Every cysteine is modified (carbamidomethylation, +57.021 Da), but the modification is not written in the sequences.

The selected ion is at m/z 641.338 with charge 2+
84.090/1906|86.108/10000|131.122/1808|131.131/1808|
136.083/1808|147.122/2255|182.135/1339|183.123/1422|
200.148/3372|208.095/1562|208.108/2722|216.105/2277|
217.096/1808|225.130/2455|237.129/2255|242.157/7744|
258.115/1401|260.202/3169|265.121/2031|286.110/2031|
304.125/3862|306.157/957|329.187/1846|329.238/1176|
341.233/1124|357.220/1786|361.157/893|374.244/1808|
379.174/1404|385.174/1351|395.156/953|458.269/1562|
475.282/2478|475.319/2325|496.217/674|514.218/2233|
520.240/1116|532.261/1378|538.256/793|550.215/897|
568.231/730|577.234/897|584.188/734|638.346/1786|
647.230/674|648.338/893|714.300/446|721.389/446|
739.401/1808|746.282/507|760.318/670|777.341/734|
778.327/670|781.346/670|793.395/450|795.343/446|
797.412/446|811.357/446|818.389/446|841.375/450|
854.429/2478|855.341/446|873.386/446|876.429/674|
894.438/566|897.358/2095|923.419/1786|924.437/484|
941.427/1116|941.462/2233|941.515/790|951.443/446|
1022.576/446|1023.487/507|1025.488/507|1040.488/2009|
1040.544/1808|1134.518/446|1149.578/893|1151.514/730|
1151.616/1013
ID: IQVSDTYTNLK
Confidence in the match: 0.99
Neutral mass: 1280.661 Da
Order not shown by the fragments: I1-Q2, L10-K11
Assigned peaks:
m/z 260.202: y2
m/z 357.220: y3-NH3
m/z 374.244: y3
m/z 458.269: y4-NH3
m/z 475.282: y4
m/z 638.346: y5
m/z 721.389: y6-H2O
m/z 739.401: y6
m/z 854.429: y7
m/z 924.437: y8-NH3
m/z 941.462: y8
m/z 1023.487: y9-NH3
m/z 1040.544: y9

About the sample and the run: Experimental condition: organism: Helicobacter pylori. The digest was prepared with trypsin.